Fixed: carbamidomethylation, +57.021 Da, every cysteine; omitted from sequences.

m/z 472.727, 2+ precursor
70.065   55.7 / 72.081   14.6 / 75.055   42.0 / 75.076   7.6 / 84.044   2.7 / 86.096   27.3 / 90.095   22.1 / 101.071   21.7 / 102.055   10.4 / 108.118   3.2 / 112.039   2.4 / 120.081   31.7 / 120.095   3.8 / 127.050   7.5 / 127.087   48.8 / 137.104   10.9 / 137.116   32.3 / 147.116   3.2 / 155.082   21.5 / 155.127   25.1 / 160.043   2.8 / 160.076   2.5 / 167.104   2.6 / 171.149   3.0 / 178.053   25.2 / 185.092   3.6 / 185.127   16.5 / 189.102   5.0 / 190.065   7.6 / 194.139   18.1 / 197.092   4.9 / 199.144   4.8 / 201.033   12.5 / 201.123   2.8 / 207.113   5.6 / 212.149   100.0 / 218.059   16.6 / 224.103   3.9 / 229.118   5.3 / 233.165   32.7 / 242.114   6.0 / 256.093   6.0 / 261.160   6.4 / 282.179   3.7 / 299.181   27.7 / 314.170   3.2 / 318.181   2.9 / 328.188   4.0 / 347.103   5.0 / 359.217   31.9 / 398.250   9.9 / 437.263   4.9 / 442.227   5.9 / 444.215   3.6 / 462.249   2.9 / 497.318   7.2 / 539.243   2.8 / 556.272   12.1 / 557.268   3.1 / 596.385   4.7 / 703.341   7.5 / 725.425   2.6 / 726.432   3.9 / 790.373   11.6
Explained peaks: 70.07: imm(P), 84.04: imm(E-H2O), 101.07: imm(Q), 102.06: imm(E), 120.08: imm(F), 127.09: a2, 155.08: b2, 185.13: y1, 224.10: b3-H2O, 242.11: b3, 314.17: y2, 442.23: y3, 444.22: y7²⁺, 539.24: y4-NH3, 556.27: y4, 703.34: y5, 790.37: y6
Ranked matches:
1. GPSFNQER[+10.0083] (98%)
Modifications: a heavy SILAC label on R8; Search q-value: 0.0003; Source protein: Protein PRRC2C (PRRC2C, Q9Y520); Protein positions: 393-400; Order not shown by the fragments: none

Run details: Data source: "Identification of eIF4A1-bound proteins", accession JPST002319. The material is from Homo sapiens. SILAC labelling (light naive, heavy SBP-eIF4A1); streptavidin pulldown from lysates; pulldowns pooled; LC-MS/MS on Q Exactive. The sample: strain: HEK293; material: cells; extract: streptavidin pulldown; silac mix: light naive cells vs heavy SBP-tagged eIF4A1-expressing cells. The proteins underwent trypsin digestion. Mass spectrometer used: Q Exactive.